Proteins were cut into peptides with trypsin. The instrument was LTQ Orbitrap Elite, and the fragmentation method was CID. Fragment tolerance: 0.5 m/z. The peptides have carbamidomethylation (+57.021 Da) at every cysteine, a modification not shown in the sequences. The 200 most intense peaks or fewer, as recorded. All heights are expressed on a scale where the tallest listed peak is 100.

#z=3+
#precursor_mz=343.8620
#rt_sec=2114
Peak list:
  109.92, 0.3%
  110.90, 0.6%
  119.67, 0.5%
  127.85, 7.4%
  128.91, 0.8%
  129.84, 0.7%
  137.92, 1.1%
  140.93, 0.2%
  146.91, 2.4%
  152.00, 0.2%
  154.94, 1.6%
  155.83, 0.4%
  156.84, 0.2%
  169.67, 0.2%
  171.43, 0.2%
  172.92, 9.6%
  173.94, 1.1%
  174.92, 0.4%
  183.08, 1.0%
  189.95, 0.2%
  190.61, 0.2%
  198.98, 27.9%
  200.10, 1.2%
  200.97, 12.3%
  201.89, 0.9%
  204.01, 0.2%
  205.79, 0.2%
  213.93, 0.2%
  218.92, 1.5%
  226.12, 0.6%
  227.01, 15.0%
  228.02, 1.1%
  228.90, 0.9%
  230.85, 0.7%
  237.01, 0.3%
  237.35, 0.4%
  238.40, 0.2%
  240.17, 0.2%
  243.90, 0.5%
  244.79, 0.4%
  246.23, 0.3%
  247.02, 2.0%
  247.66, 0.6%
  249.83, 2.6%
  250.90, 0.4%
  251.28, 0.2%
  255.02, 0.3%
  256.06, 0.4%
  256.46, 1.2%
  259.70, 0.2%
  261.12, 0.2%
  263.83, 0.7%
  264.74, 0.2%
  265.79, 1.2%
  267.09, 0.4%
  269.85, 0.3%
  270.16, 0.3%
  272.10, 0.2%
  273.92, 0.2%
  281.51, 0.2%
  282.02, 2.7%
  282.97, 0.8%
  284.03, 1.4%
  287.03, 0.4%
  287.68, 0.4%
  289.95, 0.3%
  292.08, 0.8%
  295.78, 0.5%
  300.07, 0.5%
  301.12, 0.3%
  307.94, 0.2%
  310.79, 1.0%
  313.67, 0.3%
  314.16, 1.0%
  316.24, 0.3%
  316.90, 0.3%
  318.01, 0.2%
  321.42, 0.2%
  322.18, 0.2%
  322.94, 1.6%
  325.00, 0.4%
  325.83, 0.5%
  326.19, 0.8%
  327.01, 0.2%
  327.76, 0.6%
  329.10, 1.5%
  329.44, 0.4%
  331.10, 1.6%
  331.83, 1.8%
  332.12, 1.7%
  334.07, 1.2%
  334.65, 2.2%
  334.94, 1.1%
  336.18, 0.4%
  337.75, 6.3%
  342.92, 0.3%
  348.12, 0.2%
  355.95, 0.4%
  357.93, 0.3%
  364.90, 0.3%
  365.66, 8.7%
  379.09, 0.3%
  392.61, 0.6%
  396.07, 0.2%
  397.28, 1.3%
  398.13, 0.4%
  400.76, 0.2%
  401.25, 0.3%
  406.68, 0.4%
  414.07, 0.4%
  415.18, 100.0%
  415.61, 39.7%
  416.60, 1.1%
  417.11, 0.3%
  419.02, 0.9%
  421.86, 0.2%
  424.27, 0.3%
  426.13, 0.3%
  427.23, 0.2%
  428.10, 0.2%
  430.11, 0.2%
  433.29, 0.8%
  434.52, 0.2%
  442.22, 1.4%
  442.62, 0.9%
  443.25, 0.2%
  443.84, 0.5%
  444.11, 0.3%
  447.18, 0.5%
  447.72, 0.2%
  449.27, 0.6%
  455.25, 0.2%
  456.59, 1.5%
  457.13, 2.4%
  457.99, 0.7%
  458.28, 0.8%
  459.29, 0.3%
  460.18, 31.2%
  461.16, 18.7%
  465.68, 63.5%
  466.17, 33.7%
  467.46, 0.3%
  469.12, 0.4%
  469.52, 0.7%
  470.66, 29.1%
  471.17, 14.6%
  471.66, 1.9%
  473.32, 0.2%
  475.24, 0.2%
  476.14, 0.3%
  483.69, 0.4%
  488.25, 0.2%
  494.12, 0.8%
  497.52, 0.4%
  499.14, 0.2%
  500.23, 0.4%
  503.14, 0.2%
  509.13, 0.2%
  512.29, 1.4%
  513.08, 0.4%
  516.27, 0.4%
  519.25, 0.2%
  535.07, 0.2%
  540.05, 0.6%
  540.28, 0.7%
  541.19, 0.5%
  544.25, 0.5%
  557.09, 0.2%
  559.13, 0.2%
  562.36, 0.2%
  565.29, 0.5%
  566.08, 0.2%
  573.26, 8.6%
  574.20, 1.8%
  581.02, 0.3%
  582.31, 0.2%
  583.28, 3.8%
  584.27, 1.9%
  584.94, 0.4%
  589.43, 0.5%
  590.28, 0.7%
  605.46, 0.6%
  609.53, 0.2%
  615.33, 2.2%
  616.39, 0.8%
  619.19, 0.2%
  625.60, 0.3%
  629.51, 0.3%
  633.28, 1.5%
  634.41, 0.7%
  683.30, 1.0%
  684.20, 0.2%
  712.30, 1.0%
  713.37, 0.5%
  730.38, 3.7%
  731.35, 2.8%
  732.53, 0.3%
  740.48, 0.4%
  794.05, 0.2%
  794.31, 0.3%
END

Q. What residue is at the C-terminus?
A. Lysine [K].

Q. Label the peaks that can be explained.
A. 146.91 = y1 | 172.92 = a2 | 198.98 = y3++ | 200.97 = b2 | 282.02 = b3-H2O | 337.75 = parent-H2O+++ | 365.66 = y6++ | 415.18 = y7++ | 465.68 = y8++ | 583.28 = y5 | 584.27 = y5 isotope | 615.33 = b6-H2O | 616.39 = b6-H2O isotope | 730.38 = y6

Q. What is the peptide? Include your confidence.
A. VTVFADLHK
Confidence in the match: 0.99

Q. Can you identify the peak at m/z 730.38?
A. m/z 730.38 represents y6, namely the last 6 residues (FADLHK), charge 1+.